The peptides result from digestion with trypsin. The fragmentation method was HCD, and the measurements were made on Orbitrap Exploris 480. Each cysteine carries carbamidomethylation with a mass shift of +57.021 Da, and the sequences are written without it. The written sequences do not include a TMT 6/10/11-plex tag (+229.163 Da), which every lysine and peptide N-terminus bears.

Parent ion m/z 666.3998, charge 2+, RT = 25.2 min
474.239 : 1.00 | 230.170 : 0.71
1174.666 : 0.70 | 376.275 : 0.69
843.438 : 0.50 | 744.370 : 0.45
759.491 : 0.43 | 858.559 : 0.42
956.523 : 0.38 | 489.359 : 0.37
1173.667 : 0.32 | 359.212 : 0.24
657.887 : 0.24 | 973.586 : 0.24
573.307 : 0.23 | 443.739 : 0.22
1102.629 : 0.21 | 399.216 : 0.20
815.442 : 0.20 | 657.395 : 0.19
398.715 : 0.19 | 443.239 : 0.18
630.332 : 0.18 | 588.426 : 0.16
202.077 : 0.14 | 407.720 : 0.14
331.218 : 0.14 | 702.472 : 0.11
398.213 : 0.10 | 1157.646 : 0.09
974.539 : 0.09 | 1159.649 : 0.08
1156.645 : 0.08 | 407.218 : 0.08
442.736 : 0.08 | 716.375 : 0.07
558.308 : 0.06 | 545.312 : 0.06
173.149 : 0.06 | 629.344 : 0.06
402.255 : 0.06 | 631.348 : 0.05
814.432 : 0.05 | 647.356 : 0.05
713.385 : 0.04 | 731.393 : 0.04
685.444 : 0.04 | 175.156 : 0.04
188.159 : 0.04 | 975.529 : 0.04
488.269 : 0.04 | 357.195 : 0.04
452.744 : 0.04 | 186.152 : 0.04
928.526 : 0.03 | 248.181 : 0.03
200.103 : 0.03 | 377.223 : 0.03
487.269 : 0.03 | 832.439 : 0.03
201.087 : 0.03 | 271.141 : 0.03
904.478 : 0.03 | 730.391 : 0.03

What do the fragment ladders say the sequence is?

From precursor m/z 666.3998 and charge 2+, the neutral mass comes to 1330.785 Da.

From a start of water plus a proton (19.018), the y ions read from the C-terminal end:
y1 376.275: +357.257 = K(+229.16)
y2 489.359: +113.084 = L/I
y3 588.426: +99.067 = V
y4 702.472: +114.046 = N
y5 759.491: +57.019 = G
y6 858.559: +99.068 = V
y7 973.586: +115.027 = D
Gap between the last y ion and the whole peptide (MH+): 358.21 = E with the terminal +229.16

b ladder, starting at 1.007 for a proton, read from the N-terminus:
b1 359.212: +358.205 = E with the terminal +229.16
b2 474.239: +115.027 = D
b3 573.307: +99.068 = V
b4 630.332: +57.025 = G
b5 744.370: +114.038 = N
b6 843.438: +99.068 = V
b7 956.523: +113.085 = L/I
From the final b ion to the whole peptide (MH+ minus water): 357.26 = K(+229.16)

This spectrum was matched to EDVGNVIK, which has a computed mass of 1330.786 Da. Note that the steps do not separate L from I.

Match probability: 0.99
Peak labels:
- 376.275: y1
- 489.359: y2
- 588.426: y3
- 702.472: y4
- 759.491: y5
- 858.559: y6
- 973.586: y7
- 359.212: b1
- 474.239: b2
- 573.307: b3
- 630.332: b4
- 744.370: b5
- 843.438: b6
- 956.523: b7
- 685.444: y4-NH3
- 331.218: a1
- 545.312: a3
- 716.375: a5
- 815.442: a6
- 928.526: a7
- 657.395: prec-H2O^2+
- 657.887: prec-NH3^2+
- 271.141: internal-VGN
- 230.170: intact tag